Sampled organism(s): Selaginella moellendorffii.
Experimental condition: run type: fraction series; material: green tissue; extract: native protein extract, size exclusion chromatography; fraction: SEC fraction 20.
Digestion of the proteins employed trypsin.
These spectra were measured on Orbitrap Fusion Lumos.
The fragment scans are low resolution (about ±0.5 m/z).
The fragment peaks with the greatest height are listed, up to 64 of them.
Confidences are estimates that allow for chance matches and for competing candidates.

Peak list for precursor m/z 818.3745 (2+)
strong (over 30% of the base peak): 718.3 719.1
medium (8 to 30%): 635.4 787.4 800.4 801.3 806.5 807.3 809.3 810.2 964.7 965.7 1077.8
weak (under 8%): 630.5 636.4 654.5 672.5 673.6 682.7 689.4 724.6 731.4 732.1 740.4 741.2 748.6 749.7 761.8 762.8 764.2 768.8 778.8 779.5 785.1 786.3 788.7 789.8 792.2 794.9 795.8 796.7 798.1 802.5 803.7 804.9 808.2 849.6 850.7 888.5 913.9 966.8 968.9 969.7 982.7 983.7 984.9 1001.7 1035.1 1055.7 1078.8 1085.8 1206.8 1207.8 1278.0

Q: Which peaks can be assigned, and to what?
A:
mz,ion
635.4,y5
748.6,y6
849.6,y7
964.7,y8
1077.8,y9
1206.8,y10
672.5,b7
787.4,b8
888.5,b9
1001.7,b10
654.5,b7-H2O
983.7,b10-H2O
809.3,p-H2O^2
636.4,y5 13C
850.7,y7 13C
965.7,y8 13C
984.9,b10-H2O 13C
1078.8,y9 13C
1207.8,y10 13C

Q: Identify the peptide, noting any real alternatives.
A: GVSDAELDTLDEESR
Conf.: 0.99
Other candidates: n/a

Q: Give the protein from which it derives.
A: LsmAD domain-containing protein (SELMODRAFT_411870, D8RJA7), residues 286 to 300 (other genes whose proteins hold it: 1).